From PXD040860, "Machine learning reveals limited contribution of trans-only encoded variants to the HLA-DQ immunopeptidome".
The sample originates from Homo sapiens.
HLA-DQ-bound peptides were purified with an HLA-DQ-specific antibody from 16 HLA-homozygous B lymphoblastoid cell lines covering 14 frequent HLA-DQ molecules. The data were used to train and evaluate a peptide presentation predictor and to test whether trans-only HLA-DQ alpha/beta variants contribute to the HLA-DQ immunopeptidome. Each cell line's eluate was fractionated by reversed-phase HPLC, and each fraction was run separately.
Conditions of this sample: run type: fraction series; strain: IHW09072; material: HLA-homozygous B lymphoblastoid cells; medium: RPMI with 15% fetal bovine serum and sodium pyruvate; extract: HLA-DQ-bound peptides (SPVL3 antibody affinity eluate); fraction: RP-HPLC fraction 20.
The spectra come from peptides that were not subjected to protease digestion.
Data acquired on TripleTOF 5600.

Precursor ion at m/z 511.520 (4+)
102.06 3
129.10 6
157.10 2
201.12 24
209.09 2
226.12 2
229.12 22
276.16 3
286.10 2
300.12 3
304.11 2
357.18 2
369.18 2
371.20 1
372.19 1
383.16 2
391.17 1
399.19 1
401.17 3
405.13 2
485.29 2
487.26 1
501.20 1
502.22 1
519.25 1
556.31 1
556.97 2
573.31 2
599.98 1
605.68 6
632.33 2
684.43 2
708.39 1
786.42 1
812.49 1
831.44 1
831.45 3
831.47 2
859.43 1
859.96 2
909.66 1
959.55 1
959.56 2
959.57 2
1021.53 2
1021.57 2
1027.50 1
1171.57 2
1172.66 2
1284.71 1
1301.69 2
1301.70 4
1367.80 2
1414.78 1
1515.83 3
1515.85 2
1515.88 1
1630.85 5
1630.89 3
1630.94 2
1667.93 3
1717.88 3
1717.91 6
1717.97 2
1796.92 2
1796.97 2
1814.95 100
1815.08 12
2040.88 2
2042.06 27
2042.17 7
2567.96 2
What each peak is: y2+ +KE (276.16) | y3+ +D (391.17) | y4+ +Q (519.25) | y5+ +I (632.33) | y7+ +AK (831.45) | y8+ +K (959.55) | y10+ +NV (1172.66) | y11+ +E (1301.70) | y12+ +I (1414.78) | y13+ +T (1515.83) | y14+ +D (1630.85) | y15+ +S (1717.91) | y15++ (859.43) | y15+++ (573.31) | y16+ +P (1814.95) | b2+ +VE (229.12) | y4-NH3+ (502.22) | y6-NH3++ (372.19) | y11-NH3+ (1284.71) | y16-H2O+ (1796.92) | a2+ (201.12) | internal-SDT-H2O (286.10) | internal-PSD (300.12) | internal-SDT (304.11) | internal-IEN (357.18) | internal-PSDT (401.17) | imm(E) (102.06)
Best hit: VEPSDTIENVKAKIQDKE
Certainty: confident, 99%
Next best: n/a
Modified residues: none
Chemical formula: C87H147N23O33
Monoisotopic mass: 2042.0532 Da
Bonds covered: 13 of 17
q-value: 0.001